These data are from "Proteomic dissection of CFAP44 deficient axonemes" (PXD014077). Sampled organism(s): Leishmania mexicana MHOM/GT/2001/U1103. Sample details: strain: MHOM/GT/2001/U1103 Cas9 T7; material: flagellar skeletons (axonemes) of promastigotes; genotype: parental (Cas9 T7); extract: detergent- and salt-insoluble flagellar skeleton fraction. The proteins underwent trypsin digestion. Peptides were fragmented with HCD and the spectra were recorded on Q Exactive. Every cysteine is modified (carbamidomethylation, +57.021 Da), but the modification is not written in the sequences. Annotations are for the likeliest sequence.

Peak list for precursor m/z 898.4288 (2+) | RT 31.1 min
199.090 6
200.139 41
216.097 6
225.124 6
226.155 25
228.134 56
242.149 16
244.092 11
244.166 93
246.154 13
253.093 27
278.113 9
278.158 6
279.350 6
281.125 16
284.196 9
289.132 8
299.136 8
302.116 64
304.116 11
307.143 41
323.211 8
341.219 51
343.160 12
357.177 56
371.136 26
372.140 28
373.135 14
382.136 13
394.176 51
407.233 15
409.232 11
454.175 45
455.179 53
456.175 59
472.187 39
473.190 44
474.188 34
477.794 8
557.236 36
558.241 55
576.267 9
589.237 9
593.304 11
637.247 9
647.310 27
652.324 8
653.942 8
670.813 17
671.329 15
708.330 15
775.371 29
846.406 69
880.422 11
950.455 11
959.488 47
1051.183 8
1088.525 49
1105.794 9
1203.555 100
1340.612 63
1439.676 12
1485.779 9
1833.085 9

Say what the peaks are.
246.154 y2+, 576.267 y5+, 647.310 y6+, 775.371 y7+, 846.406 y8+, 959.488 y9+, 1088.525 y10+, 1203.555 y11+, 1340.612 y12+, 670.813 y12++, 1439.676 y13+, 242.149 b2+, 357.177 b3+, 593.304 b5+, 708.330 b6+, 950.455 b8+, 225.124 b2-NH3+, 343.160 int(QDV), 382.136 int(HDE)

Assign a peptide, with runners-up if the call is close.
LQDVHDELAQANSEAR [99%]

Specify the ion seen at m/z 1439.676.
m/z 1439.676 is identified as y13+, representing the last 13 residues (VHDELAQANSEAR), charge 1+.

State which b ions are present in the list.
b2, b3, b5, b6 and b8.